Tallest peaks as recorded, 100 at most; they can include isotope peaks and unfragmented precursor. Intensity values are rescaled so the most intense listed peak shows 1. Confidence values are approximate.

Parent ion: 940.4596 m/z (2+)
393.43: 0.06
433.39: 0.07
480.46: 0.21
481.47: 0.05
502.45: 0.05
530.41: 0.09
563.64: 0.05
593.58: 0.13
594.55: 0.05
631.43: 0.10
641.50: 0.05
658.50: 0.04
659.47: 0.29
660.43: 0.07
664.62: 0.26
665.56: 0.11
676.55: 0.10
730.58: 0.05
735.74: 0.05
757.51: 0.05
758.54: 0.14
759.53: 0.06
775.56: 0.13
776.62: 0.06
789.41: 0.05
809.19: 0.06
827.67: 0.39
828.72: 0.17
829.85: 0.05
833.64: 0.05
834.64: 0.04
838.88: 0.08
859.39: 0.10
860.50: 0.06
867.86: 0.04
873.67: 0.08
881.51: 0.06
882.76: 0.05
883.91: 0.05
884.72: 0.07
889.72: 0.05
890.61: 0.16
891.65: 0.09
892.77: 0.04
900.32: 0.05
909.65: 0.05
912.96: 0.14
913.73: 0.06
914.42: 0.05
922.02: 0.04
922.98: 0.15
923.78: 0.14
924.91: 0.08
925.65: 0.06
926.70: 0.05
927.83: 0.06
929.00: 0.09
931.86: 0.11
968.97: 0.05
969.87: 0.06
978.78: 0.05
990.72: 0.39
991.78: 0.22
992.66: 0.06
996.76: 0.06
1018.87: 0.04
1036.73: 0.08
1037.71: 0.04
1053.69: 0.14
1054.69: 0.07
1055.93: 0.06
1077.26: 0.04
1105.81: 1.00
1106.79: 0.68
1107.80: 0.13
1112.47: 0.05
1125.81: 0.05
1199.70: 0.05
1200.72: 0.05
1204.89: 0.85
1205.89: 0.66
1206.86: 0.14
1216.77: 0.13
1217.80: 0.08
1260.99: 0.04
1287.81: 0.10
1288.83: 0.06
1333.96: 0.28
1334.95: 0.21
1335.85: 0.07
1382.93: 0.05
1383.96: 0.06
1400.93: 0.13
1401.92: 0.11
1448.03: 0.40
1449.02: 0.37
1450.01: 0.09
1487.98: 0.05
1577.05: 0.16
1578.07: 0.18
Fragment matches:
y3	393.43
y4	480.46
y5	593.58
y6	664.62
y7	827.67
y8	990.72
y9	1105.81
y10	1204.89
y11	1333.96
y12	1448.03
y13	1577.05
b4	433.39
b6	676.55
b7	775.56
b8	890.61
b9	1053.69
b10	1216.77
b11	1287.81
b12	1400.93
b13	1487.98
b5-NH3	530.41
b6-H2O	658.50
b6-NH3	659.47
b7-H2O	757.51
b7-NH3	758.54
b8-NH3	873.67
b9-NH3	1036.73
b10-NH3	1199.70
b12-H2O	1382.93
p-H2O 2+	931.86
y4 iso1	481.47
y5 iso1	594.55
b6-NH3 iso1	660.43
y6 iso1	665.56
b7-NH3 iso1	759.53
b7 iso1	776.62
y7 iso1	828.72
b8 iso1	891.65
y8 iso1	991.78
b9-NH3 iso1	1037.71
b9 iso1	1054.69
y9 iso1	1106.79
y10 iso1	1205.89
b10 iso1	1217.80
b11 iso1	1288.83
y11 iso1	1334.95
b12 iso1	1401.92
y12 iso1	1449.02
y13 iso1	1578.07
Candidate peptides:
1) FGVENEVDYYALSFVK	99%
Formula: C89H126N18O27; Calculated mass: 1878.9040 Da; Error: +0.4 ppm; Matched intensity: 74%; Observed mass: 1878.905 Da; Order taken from the database: F1-V3, F14-K16

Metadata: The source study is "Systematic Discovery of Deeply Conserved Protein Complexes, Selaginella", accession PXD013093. In terms of species, the sample is from Selaginella moellendorffii. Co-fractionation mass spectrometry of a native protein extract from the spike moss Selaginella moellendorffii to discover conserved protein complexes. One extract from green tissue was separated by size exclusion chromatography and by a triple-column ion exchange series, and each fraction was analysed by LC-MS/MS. Peptides were produced with trypsin as the protease. The mass spectrometer used for acquisition was Orbitrap Fusion Lumos. Expect fragment mass errors of up to 0.5 m/z.